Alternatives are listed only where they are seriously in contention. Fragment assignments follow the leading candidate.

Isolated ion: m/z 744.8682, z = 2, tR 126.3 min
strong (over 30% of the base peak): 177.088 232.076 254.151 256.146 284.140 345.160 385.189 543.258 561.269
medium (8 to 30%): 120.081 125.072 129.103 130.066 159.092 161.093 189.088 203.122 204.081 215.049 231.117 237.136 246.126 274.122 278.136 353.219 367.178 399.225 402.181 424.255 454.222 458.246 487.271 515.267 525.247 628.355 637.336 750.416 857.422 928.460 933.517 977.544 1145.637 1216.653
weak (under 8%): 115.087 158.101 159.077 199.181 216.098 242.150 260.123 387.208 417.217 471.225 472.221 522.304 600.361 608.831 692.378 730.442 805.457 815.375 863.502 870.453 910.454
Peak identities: 159.08 y2-H2O, 159.09 immonium W, 161.09 int(TS-CO), 177.09 y2, 189.09 int(TS), 204.08 a2, 232.08 b2, 256.15 int(PW-CO), 260.12 y3-H2O, 274.12 int(C(cam)I), 278.14 y3, 284.14 int(PW), 345.16 b3, 367.18 int(PWT-H2O), 385.19 int(PWT), 387.21 int(C(cam)II), 399.23 int(IGLD), 458.25 b4, 472.22 int(PWTS), 487.27 a5, 515.27 b5, 543.26 y5-H2O, 561.27 y5, 600.36 a6, 628.36 b6, 857.42 b9, 910.45 b10-H2O, 928.46 b10
Possible sequences:
* AC(cam)IIGLDGGAPWTSA | 0.99
Monoisotopic mass: 1487.7079 Da; Mass error: +9.4 ppm; Matched intensity: 66%; Bond coverage: 9 of 14; Order not fixed by the main ion series: A1-C2, D7-G9, P11-W12, S14-A15

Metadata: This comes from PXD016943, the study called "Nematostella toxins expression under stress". The sample was obtained from Nematostella vectensis. Experimental condition: material: whole polyps (3 females pooled); strain: North Carolina population; treatment: control (20 °C, normal conditions). Peptides were produced with trypsin as the protease. Setup: Q Exactive, HCD.